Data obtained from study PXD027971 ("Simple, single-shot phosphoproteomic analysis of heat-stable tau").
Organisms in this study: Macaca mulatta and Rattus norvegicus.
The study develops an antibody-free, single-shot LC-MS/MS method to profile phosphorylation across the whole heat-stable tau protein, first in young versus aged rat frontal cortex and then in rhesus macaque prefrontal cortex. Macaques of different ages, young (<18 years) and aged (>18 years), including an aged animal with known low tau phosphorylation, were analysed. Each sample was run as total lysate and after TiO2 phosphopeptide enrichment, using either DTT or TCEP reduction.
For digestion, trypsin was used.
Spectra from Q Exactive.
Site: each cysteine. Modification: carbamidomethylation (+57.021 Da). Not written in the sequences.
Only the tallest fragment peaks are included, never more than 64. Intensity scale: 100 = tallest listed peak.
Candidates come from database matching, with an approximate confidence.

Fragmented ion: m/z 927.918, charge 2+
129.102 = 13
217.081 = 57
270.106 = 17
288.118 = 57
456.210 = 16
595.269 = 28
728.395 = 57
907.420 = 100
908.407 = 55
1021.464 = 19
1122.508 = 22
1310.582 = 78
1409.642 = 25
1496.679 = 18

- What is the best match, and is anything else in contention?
  SEAASVSTTNPSQGEDFK
Chance of being right: 0.99

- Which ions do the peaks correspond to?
  129.102: y1-H2O; 217.081: b2; 270.106: b3-H2O; 288.118: b3; 595.269: y5; 907.420: y8; 1021.464: y9; 1122.508: y10; 1310.582: y12; 1409.642: y13; 1496.679: y14

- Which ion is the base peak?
  That's y8 at m/z 907.420, in other words the last 8 residues (PSQGEDFK), charge 1+.

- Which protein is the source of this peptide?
  Neural cell adhesion molecule 1 (NCAM1, A0A1D5R867, Macaca mulatta), residues 1009 to 1026.

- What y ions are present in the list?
  y5, y8, y9, y10, y12, y13 and y14.